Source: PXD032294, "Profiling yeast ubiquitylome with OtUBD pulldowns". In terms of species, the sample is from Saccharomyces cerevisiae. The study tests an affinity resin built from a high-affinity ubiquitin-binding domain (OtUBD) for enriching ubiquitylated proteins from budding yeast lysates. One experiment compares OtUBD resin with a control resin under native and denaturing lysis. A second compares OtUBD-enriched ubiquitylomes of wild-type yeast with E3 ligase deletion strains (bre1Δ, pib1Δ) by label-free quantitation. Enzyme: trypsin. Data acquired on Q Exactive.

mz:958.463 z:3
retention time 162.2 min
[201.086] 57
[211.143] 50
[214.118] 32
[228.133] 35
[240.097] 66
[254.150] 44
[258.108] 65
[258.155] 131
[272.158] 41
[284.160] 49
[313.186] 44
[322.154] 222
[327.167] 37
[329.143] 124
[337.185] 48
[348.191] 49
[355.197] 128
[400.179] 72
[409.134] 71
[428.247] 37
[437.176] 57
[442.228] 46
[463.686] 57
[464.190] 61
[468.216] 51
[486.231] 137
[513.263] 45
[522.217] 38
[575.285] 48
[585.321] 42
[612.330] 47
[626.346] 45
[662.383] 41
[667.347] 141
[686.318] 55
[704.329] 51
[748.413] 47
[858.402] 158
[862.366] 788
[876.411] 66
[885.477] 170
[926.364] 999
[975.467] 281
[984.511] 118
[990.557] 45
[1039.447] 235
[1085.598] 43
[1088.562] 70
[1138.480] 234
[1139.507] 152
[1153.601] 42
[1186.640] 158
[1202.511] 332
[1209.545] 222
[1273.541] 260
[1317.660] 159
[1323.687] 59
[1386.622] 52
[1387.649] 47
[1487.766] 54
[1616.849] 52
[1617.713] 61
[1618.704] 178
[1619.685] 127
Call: AVTTMAETAVIAEQAIAYLPNYDDM(+15.99)R
Chance of being right: 99%
Modified residues: oxidation on M25 | Explained intensity: 67% | Backbone bonds with an ion: 13 of 25 | Source protein: Pyruvate kinase 1 (CDC19, P00549) | Observed mass: 2872.367 Da | Cleavage: one end was not made by the enzyme
Peak identities:
| m/z | ion |
|---|---|
| 201.086 | internal-AE |
| 211.143 | internal-LP |
| 240.097 | internal-EQ-H2O |
| 254.150 | b3-H2O |
| 258.108 | internal-EQ |
| 258.155 | y2-CH4SO |
| 272.158 | b3 |
| 313.186 | internal-QAI |
| 322.154 | y2 |
| 329.143 | internal-AEQ |
| 348.191 | internal-IAY |
| 355.197 | b4-H2O |
| 400.179 | internal-AEQA |
| 437.176 | y3 |
| 442.228 | internal-IAEQ |
| 463.686 | y7++ |
| 464.190 | y7++ M+1 |
| 486.231 | b5-H2O |
| 575.285 | b6 |
| 686.318 | b7-H2O |
| 704.329 | b7 |
| 858.402 | b9-H2O |
| 862.366 | y7-CH4SO |
| 876.411 | b9 |
| 926.364 | y7 |
| 975.467 | b10 |
| 1039.447 | y8 |
| 1088.562 | b11 |
| 1202.511 | y9 |
| 1209.545 | y10-CH4SO |
| 1273.541 | y10 |
| 1386.622 | y11 |